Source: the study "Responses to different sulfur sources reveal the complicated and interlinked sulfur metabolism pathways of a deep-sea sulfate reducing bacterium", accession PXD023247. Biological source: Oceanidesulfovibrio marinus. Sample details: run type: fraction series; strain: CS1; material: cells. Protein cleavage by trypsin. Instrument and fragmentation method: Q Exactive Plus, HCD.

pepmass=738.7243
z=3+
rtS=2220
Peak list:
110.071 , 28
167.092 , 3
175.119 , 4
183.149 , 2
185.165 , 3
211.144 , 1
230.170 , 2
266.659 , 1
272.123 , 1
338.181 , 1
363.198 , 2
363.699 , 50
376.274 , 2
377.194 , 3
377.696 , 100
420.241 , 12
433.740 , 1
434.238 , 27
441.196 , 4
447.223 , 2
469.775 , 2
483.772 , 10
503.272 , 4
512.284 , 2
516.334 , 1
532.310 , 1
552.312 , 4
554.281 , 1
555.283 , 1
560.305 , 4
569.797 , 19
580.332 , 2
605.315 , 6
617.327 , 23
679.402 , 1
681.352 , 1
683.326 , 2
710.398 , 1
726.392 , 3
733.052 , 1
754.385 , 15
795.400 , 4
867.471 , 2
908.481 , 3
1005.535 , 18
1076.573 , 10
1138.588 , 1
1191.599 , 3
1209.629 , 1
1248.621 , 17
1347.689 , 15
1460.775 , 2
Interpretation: [+229.1629]-GC[+57.0215]IGHIVGDAPLNETIYR
Certainty: near certain, 99%
Modifications: a TMT 6/10/11-plex tag on the N-terminus and carbamidomethylation on C2
Molecular formula: C94[13C]4H157N26[15N]O29S
Theoretical neutral mass: 2213.1466 Da
Mass error: +2.0 ppm
Intensity explained: 78%
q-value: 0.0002
Identified fragments:
175.119	y1
338.181	y2
552.312	y4
681.352	y5
795.400	y6
908.481	y7
1005.535	y8
503.272	y8++
1076.573	y9
1191.599	y10
1248.621	y11
1347.689	y12
1460.775	y13
447.223	b2
560.305	b3
617.327	b4
754.385	b5
377.696	b5++
867.471	b6
434.238	b6++
483.772	b7++
512.284	b8++
1138.588	b9
569.797	b9++
1209.629	b10
605.315	b10++
532.310	a3
726.392	a5
733.052	precursor-NH3+++
183.149	internal PL-CO
211.144	internal PL
272.123	internal VGD
110.071	immonium H
230.170	cleaved tag